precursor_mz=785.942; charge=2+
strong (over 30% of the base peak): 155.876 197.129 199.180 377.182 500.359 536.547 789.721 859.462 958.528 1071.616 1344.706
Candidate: ILDSALVQAAVLSDR
Conf.: very likely, 90%
PTMs: none | Elemental formula: C68H119N19O23 | Intensity explained: 65% | Measured neutral mass: 1569.869 Da | Stretches of unproven order: D3-A5, Q8-L12, S13-R15
Labelled peaks: 199.18 a2 | 377.18 y3 | 859.46 y8 | 958.53 y9 | 1071.62 y10 | 1344.71 y13

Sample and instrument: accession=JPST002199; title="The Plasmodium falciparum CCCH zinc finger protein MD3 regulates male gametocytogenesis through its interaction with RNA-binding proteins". Sample conditions: organism: Plasmodium falciparum. Digestion was done with trypsin. Note that fragmentation was by HCD.